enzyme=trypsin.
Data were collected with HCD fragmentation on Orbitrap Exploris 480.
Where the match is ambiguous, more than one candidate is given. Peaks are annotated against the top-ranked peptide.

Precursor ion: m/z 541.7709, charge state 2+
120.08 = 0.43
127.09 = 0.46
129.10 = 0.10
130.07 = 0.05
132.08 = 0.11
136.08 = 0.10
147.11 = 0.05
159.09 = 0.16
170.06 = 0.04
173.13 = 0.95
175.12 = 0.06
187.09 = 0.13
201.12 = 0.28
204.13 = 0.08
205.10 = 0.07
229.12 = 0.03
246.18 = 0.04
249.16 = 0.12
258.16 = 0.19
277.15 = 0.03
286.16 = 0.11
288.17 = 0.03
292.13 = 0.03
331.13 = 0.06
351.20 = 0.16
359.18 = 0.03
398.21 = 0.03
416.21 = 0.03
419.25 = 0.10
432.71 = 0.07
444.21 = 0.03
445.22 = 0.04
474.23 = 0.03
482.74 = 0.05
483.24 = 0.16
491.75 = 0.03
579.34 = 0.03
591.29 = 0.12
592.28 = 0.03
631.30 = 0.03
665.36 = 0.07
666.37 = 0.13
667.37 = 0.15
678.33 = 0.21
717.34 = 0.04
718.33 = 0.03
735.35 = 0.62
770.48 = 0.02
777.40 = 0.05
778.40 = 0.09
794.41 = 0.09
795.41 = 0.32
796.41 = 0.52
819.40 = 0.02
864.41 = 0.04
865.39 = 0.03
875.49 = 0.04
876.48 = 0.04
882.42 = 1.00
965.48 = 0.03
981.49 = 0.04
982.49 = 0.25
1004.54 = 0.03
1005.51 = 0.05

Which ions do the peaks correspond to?
m/z 175.12: y1+
m/z 419.25: y3+
m/z 591.29: y5+
m/z 678.33: y6+
m/z 735.35: y7+
m/z 882.42: y8+
m/z 201.12: b2+
m/z 717.34: y7-H2O+
m/z 359.18: y7-H2O++
m/z 864.41: y8-H2O+
m/z 865.39: y8-NH3+
m/z 432.71: y8-H2O++
m/z 173.13: a2+
m/z 205.10: int FG
m/z 229.12: int DL
m/z 292.13: int FGS
m/z 120.08: imm F

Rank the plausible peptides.
SIFGSGDLMR
Estimated probability: 99%
Alternative assignments: n/a